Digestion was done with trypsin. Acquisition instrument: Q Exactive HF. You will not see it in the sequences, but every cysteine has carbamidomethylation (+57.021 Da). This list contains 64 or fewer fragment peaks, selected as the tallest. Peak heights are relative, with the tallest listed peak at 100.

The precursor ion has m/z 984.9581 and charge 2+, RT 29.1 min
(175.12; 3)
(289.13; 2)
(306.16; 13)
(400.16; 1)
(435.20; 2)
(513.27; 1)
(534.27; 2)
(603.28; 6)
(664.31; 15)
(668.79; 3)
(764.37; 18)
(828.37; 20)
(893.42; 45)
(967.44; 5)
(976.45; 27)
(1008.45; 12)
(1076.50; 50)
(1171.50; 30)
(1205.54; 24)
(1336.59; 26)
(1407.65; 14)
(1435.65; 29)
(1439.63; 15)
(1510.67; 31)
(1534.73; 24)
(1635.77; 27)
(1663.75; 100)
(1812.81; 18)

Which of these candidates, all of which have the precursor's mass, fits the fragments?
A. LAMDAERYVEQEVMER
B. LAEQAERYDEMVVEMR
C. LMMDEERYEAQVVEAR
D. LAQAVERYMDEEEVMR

B = LAEQAERYDEMVVEMR. In terms of matched b and y ions, the counts are 5 for A, 19 for B, 1 for C and 5 for D.

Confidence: near certain
Matched peaks:
m/z 175.12: y_1+
m/z 289.13: y_2-NH3+
m/z 306.16: y_2+
m/z 435.20: y_3+
m/z 513.27: b_5+
m/z 534.27: y_4+
m/z 603.28: b_10++
m/z 664.31: y_10++
m/z 668.79: b_11++
m/z 764.37: y_6+
m/z 828.37: y_13++
m/z 893.42: y_7+
m/z 976.45: precursor-NH3++
m/z 1008.45: y_8+
m/z 1076.50: b_9+
m/z 1171.50: y_9+
m/z 1205.54: b_10+
m/z 1336.59: b_11+
m/z 1407.65: a_12+
m/z 1435.65: b_12+
m/z 1439.63: y_11-NH3+
m/z 1510.67: y_12-NH3+
m/z 1534.73: b_13+
m/z 1635.77: a_14+
m/z 1663.75: b_14+